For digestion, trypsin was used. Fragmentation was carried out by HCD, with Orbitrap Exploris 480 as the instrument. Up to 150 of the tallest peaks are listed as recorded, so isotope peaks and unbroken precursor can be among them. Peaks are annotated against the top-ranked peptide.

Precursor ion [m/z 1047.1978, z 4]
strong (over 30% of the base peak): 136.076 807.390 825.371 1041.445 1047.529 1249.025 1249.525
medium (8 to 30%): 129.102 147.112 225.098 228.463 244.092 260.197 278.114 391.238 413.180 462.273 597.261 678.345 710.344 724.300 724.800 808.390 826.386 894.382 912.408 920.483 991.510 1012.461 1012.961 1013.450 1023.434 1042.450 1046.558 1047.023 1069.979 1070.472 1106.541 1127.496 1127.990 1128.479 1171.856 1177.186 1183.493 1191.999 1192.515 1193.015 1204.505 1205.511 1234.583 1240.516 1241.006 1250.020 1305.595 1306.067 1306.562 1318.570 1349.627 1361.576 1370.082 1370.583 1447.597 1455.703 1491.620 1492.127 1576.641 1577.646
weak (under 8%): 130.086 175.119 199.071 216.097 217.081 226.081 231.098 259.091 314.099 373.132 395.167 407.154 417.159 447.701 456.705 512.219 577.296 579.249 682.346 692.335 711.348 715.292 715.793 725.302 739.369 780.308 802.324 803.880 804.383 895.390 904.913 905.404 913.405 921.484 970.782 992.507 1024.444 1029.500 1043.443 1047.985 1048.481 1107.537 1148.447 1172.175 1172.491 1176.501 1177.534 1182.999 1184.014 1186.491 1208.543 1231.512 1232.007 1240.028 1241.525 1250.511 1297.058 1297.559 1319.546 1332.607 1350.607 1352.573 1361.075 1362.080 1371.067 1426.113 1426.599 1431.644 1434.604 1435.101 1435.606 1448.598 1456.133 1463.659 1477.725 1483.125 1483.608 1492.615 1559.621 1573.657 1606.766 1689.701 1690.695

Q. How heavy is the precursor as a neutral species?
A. The value is 4184.762 Da, the product of (m/z − 1.00728) and 4.

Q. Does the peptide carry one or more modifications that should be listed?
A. No modifications to list.

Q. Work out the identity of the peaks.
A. 147.112 -> y1+ +K; 260.197 -> y2+ +I; 391.238 -> y3+ +M; 462.273 -> y4+ +A; 577.296 -> y5+ +D; 678.345 -> y6+ +T; 807.390 -> y7+ +E; 920.483 -> y8+ +I; 991.510 -> y9+ +A; 1106.541 -> y10+ +D; 1234.583 -> y11+ +Q; 1349.627 -> y12+ +D; 1477.725 -> y13+ +K; 739.369 -> y13++; 1606.766 -> y14+ +E; 803.880 -> y14++; 904.913 -> y16++ +SD; 1012.461 -> y18++ +SQ; 1069.979 -> y19++ +D; 1127.496 -> y20++ +D; 1191.999 -> y21++ +E; 1249.025 -> y22++ +N; 1305.595 -> y23++ +L; 1370.082 -> y24++ +E; 1434.604 -> y25++ +E; 1491.620 -> y26++ +N; 225.098 -> b2+ +HS; 413.180 -> b4+ +TS; 597.261 -> b6+ +PS; 710.344 -> b7+ +L; 825.371 -> b8+ +D; 912.408 -> b9+ +S; 456.705 -> b9++; 1041.445 -> b10+ +E; 1204.505 -> b11+ +Y; 1318.570 -> b12+ +N; 1447.597 -> b13+ +E; 724.300 -> b13++; 1576.641 -> b14+ +E; 1689.701 -> b15+ +L; 129.102 -> y1-H2O+; 130.086 -> y1-NH3+; 1332.607 -> y12-NH3+; 1182.999 -> y21-H2O++; 1183.493 -> y21-NH3++; 1240.028 -> y22-H2O++; 1240.516 -> y22-NH3++; 1297.058 -> y23-NH3++; 1361.075 -> y24-H2O++; 1426.113 -> y25-NH3++; 1483.125 -> y26-NH3++; 395.167 -> b4-H2O+; 579.249 -> b6-H2O+; 692.335 -> b7-H2O+; 894.382 -> b9-H2O+; 447.701 -> b9-H2O++; 1023.434 -> b10-H2O+; 512.219 -> b10-H2O++; 1186.491 -> b11-H2O+; 715.292 -> b13-H2O++; 715.793 -> b13-NH3++; 1559.621 -> b14-NH3+; 780.308 -> b14-NH3++; 682.346 -> a7+; 1013.450 -> a10+; 199.071 -> int(SE-H2O); 216.097 -> int(SQ); 217.081 -> int(SE); 226.081 -> int(NE-H2O); 231.098 -> int(ET); 244.092 -> int(NE); 259.091 -> int(EE); 278.114 -> int(YN); 373.132 -> int(NEE); 407.154 -> int(EYN); 417.159 -> int(ETDA); 136.076 -> immonium Y; 711.348 -> b7+ iso1; 724.800 -> b13++ iso1; 725.302 -> b13++ iso2; 804.383 -> y14++ iso1; 808.390 -> y7+ iso1; 895.390 -> b9-H2O+ iso1; 913.405 -> b9+ iso1; 921.484 -> y8+ iso1; 992.507 -> y9+ iso1; 1012.961 -> y18++ iso1; 1024.444 -> b10-H2O+ iso1; 1042.450 -> b10+ iso1; 1070.472 -> y19++ iso1; 1107.537 -> y10+ iso1; 1127.990 -> y20++ iso1; 1205.511 -> b11+ iso1; 1249.525 -> y22++ iso1; 1250.020 -> y22++ iso2; 1250.511 -> y22++ iso3; 1297.559 -> y23-NH3++ iso1; 1361.576 -> y24-H2O++ iso1; 1362.080 -> y24-H2O++ iso2; 1370.583 -> y24++ iso1; 1435.101 -> y25++ iso1; 1435.606 -> y25++ iso2; 1448.598 -> b13+ iso1; 1492.127 -> y26++ iso1; 1577.646 -> b14+ iso1; 1690.695 -> b15+ iso1

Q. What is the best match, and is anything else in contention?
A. HSTSPSLDSEYNEELNEDDSQSDEKDQDAIETDAMIK (99%)

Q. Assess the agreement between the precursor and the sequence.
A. Theoretical m/z 1047.1976; mass error +0.2 ppm.